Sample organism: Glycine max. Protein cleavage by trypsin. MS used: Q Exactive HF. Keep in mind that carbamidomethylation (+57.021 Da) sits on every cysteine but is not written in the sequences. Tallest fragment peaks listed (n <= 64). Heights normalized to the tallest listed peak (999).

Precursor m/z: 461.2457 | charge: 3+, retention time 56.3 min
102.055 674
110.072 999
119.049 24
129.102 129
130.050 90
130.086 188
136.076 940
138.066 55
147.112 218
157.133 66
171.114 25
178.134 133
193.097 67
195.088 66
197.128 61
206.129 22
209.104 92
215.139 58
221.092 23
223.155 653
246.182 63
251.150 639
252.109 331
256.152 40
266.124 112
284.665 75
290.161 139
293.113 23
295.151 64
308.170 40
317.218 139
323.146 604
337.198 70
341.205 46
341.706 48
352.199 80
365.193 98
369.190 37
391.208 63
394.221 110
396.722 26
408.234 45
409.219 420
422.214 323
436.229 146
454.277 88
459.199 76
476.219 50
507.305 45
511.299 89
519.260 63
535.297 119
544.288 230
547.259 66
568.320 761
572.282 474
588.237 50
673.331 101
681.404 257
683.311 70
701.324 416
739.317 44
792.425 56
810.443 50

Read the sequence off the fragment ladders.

The precursor appears at m/z 461.2457 with charge 3+; its neutral mass is 1380.715 Da.

y ladder, read from the C-terminal end, beginning with water plus a proton (19.018):
y1 147.112: +128.094 = K
y2 246.182: +99.070 = V
y3 317.218: +71.036 = A
y4 454.277: +137.059 = H
y5 511.299: +57.022 = G
y6 568.320: +57.021 = G
y7 681.404: +113.084 = L/I
y8 810.443: +129.039 = E
Remainder from the last y ion to MH+: 571.28 = an open gap

b series, reading in from the N-terminus, initial value a proton (1.007):
b2 251.150: +250.143 = a gap that could be H + L/I
b3 352.199: +101.049 = T
b4 409.219: +57.020 = G
b5 572.282: +163.063 = Y
b6 701.324: +129.042 = E

Sequence with mass gaps: [250.143]TGYELGGHAVK. L stands for leucine or isoleucine, which have the same mass.

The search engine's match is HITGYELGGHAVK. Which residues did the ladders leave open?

250.143 Da is HI, whose residues add up to 250.143.
Total: 1380.715 Da calculated, 1380.715 Da from the precursor.

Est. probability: 99%
Fragment ions:
- 110.072: imm H
- 136.076: imm Y
- 568.320: y6
- 102.055: imm E
- 223.155: a2
- 251.150: b2
- 323.146: int GGHA
- 572.282: b5
- 409.219: b4
- 701.324: b6
- 252.109: int GGH
- 681.404: y7
- 544.288: a5
- 147.112: y1
- 130.086: y1-NH3
- 317.218: y3
- 129.102: y1-H2O
- 266.124: int GHA
- 673.331: a6
- 365.193: int LGGH
- 209.104: int HA
- 511.299: y5
- 454.277: y4
- 352.199: b3
- 284.665: y6++
- 683.311: b6-H2O
- 193.097: int GY-CO
- 195.088: int GH
- 246.182: y2
- 391.208: b4-H2O
- 197.128: int IT-H2O
- 215.139: int IT
- 810.443: y8
- 341.205: y7++
- 308.170: int HAV
- 256.152: y5++
- 396.722: y8-H2O++
- 171.114: int LG
- 221.092: int GY
- 293.113: int YE